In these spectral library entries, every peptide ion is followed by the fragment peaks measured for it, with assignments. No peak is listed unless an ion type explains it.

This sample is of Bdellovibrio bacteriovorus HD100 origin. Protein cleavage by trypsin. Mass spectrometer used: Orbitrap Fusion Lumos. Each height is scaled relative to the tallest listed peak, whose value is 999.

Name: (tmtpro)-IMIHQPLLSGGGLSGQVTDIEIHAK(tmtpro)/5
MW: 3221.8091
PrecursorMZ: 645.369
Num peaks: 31
110.071 250 immonium H
186.087 103 int GQ
273.119 126 int SGQ
330.211 288 y3++
386.752 168 y4++
400.245 172 b4++
418.298 97 b1+
451.319 437 y1+
459.208 171 int TDIE
464.273 635 b5++
507.816 194 y6++
512.800 139 b6++
522.357 551 y2+
549.339 122 b2+
565.328 183 y7++
569.342 596 b7++
615.853 724 y8++
625.884 305 b8++
659.415 596 y3+
662.422 230 b3+
665.388 408 y9++
720.905 122 y10-NH3++
726.422 187 b11++
754.931 999 b12++
757.925 143 y11++
772.499 176 y4+
799.481 246 b4+
801.440 189 y12++
811.473 208 b13++
901.543 113 y5+
927.537 286 b5+
Confidence in the match: 99%

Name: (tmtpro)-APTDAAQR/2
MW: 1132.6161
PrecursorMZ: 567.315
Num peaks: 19
286.151 73 y2-NH3+
305.214 62 whole tag
314.135 59 int PTD
348.257 103 a1+
374.213 35 y3+
376.252 384 b1+
385.172 70 int PTDA
428.220 33 y4-NH3+
445.251 999 y4+
456.208 58 int PTDAA
558.309 30 precursor-H2O++
560.276 31 y5+
574.347 27 b3+
584.265 28 int PTDAAQ
689.379 378 b4+
741.354 66 y7-NH3+
758.378 323 y7+
760.417 110 b5+
831.453 120 b6+
Confidence in the match: 99%

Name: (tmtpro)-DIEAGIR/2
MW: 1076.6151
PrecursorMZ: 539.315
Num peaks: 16
271.176 53 y2-NH3+
305.215 45 whole tag
328.198 62 y3-NH3+
345.224 57 y3+
371.192 33 int IEAG
399.235 75 y4-NH3+
416.261 580 y4+
420.241 249 b1+
530.310 68 precursor-H2O++
533.326 121 b2+
545.304 51 y5+
634.372 38 a3+
658.388 999 y6+
662.368 351 b3+
733.404 123 b4+
790.426 482 b5+
Confidence in the match: 99%

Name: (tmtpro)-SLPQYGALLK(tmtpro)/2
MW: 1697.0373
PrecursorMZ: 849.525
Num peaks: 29
226.118 87 int PQ
305.213 182 whole tag
364.252 80 a1+
389.180 69 int PQY
392.246 811 b1+
451.319 620 y1+
477.334 284 a2+
487.318 162 b2-H2O+
505.330 999 b2+
517.238 89 int PQYGA
564.403 423 y2+
597.363 70 y8++
630.322 125 int PQYGAL
677.487 273 y3+
702.445 60 a4+
730.441 291 b4+
748.522 122 y4+
805.544 435 y5+
841.013 68 precursor-NH3++
865.506 96 a5+
893.502 210 b5+
950.521 103 b6+
968.607 311 y6+
993.566 84 a7+
1021.561 271 b7+
1134.646 274 b8+
1193.717 925 y8+
1247.729 188 b9+
1306.803 115 y9+
Confidence in the match: 99%

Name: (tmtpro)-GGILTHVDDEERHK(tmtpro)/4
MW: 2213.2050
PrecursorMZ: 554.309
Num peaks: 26
110.071 594 immonium H
239.114 94 int TH
294.693 72 y2++
305.214 96 whole tag
372.744 75 y3++
419.257 421 b2+
433.265 129 b6-H2O++
437.265 229 y4++
442.270 191 b6++
451.319 232 y1+
490.253 354 y9+++
501.785 234 y5++
504.346 255 a3+
532.341 996 b3+
559.299 240 y6++
588.377 146 y2+
608.298 89 y7-NH3++
616.812 744 y7++
645.425 601 b4+
666.346 999 y8++
671.348 89 b10++
728.462 266 b5-H2O+
734.876 468 y9++
746.472 688 b5+
785.399 336 y10++
841.941 99 y11++
Confidence in the match: 99%